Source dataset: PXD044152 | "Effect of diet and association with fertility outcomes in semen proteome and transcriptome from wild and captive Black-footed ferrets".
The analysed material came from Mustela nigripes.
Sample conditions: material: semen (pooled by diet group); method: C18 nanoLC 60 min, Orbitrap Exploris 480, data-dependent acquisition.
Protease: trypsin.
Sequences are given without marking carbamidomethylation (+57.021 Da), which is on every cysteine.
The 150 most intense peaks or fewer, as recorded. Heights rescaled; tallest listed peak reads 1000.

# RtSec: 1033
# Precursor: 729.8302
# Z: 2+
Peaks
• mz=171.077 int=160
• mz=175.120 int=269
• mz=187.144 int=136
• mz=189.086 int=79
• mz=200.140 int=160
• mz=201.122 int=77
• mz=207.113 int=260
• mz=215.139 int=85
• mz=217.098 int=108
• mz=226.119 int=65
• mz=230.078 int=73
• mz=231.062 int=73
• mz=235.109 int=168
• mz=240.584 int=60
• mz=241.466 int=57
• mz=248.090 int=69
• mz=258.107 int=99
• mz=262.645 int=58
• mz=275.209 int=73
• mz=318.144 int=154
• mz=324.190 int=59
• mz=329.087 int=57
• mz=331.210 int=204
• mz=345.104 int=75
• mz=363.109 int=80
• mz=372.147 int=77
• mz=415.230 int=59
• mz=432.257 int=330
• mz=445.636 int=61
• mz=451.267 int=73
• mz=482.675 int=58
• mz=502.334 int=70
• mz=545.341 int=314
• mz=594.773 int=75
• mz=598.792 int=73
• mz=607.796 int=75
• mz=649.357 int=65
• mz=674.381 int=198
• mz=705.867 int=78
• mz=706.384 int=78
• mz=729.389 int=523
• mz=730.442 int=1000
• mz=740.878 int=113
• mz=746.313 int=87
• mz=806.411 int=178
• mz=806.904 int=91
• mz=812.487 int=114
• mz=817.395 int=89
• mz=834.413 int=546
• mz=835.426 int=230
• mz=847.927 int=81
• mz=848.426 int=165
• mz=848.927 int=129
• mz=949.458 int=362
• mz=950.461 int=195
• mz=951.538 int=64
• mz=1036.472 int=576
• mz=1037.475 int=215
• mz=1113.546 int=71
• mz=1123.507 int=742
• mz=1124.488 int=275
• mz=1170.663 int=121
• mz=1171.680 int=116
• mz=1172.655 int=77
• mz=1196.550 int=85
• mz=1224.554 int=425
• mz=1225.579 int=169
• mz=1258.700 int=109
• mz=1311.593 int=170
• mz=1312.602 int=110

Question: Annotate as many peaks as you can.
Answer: internal ST-H2O (171.077), y_1 (175.120), internal IT-CO (187.144), internal ST (189.086), a_2 (207.113), internal IT (215.139), b_2-H2O (217.098), b_2 (235.109), b_3-H2O (318.144), y_3 (331.210), y_4-NH3 (415.230), y_4 (432.257), y_5 (545.341), y_6 (674.381), y_7-NH3 (817.395), y_7 (834.413), y_9 (1036.472), y_9 13C (1037.475), y_10 (1123.507), y_11 (1224.554), y_12 (1311.593), y_12 13C (1312.602)

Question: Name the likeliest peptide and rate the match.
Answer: FSTSSDCEITGVR
Confidence: confident, 99%

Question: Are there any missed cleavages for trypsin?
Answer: There are none.

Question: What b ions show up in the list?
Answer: b2.